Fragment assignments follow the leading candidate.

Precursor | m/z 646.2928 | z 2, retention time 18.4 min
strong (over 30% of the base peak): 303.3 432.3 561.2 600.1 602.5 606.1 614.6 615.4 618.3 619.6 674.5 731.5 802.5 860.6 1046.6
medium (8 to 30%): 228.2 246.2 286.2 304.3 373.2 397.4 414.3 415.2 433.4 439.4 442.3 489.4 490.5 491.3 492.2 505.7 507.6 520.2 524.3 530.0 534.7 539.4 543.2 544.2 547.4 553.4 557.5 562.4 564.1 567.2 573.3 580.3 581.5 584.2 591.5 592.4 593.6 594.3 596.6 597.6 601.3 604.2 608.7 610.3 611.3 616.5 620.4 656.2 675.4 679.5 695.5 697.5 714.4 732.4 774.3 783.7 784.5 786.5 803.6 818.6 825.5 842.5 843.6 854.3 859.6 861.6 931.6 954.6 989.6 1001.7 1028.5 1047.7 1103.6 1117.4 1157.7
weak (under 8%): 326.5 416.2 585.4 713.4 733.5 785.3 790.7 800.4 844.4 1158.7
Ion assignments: [(303.3, "y2+"), (432.3, "y3+"), (561.2, "y4+"), (674.5, "y5+"), (802.5, "y6+"), (931.6, "y7+"), (1046.6, "y8+"), (246.2, "b2+"), (618.3, "b5+"), (731.5, "b6+"), (860.6, "b7+"), (989.6, "b8+"), (286.2, "y2-NH3+"), (228.2, "b2-H2O+"), (713.4, "b6-H2O+"), (714.4, "b6-NH3+"), (842.5, "b7-H2O+"), (433.4, "y3+ isotope"), (562.4, "y4+ isotope"), (675.4, "y5+ isotope"), (732.4, "b6+ isotope"), (803.6, "y6+ isotope"), (843.6, "b7-H2O+ isotope"), (861.6, "b7+ isotope"), (1047.7, "y8+ isotope")]
Potential peptides:
1) [Carbamidomethyl]-STDEQLEEQR, 0.70
Observed mass: 1290.571 Da

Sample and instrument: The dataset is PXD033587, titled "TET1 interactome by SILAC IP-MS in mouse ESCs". Derived from Mus musculus. The protease here was trypsin. Instrument used: LTQ Orbitrap Velos. Fragmentation used: CID. Fragment m/z values are accurate only to about 0.5.